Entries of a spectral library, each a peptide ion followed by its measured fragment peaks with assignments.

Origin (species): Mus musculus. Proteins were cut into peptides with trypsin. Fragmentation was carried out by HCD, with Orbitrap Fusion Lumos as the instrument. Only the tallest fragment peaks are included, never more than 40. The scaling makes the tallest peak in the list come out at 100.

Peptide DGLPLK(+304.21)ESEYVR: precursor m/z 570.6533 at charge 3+
110.071 4
173.056 7 b2
175.119 17 y1
178.261 22
183.149 36 int LP-CO
211.144 12 int LP
230.171 8
258.145 5 a3
286.140 5 b3
305.215 14 whole tag
322.226 15
323.225 9
331.365 12
386.748 7
388.289 25
437.252 11 y3
451.323 8
461.305 6
469.604 4
475.608 23 y9^3+
546.395 4 int LK(+304.21)
562.354 6 int K(+304.21)E
566.295 10 y4
574.389 4
598.833 5 y7-H2O^2+
607.839 60 y7^2+
643.447 5 int PLK(+304.21)
653.326 33 y5
655.377 5 y8-H2O^2+
664.382 39 y8^2+
712.908 100 y9^2+
764.358 5 y6-H2O
776.966 4
777.475 5
782.370 37 y6
1054.536 5
1060.556 5
1264.672 15
1269.688 6
1270.690 20
Chance of being right: 99%